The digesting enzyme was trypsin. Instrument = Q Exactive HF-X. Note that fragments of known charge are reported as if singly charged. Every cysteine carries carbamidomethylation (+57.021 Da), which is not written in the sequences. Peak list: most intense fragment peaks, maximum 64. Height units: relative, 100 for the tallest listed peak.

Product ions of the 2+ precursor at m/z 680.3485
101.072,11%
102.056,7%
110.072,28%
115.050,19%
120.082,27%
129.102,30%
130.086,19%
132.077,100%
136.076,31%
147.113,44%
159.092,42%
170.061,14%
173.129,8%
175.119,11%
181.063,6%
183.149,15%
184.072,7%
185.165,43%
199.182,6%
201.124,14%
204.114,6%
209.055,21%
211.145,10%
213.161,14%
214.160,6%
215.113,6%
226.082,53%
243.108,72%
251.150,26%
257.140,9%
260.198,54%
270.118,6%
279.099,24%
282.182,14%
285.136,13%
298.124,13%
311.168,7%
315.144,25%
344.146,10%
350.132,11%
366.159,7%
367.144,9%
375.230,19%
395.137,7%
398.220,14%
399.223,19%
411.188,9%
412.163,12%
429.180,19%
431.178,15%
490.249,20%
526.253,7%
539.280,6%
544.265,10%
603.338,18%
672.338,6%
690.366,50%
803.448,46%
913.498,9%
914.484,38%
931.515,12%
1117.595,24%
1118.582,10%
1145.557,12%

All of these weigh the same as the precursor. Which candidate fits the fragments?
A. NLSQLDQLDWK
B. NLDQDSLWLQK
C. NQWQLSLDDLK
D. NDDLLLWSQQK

Which one? C, NQWQLSLDDLK. For the b and y ions, the match counts are 1 for A, 1 for B, 11 for C and 1 for D.

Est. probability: 0.99
Peak annotations:
- 101.072: imm Q
- 129.102: y1-18
- 130.086: y1-17
- 147.113: y1
- 159.092: imm W
- 173.129: internal LS-28
- 201.124: internal LS
- 215.113: a2
- 226.082: b2-17
- 243.108: b2
- 260.198: y2
- 315.144: internal QW
- 344.146: internal LDD
- 375.230: y3
- 412.163: b3-17
- 429.180: b3
- 431.178: internal SLDD
- 490.249: y4
- 603.338: y5
- 690.366: y6
- 803.448: y7
- 913.498: y8-18
- 914.484: y8-17
- 931.515: y8
- 1117.595: y9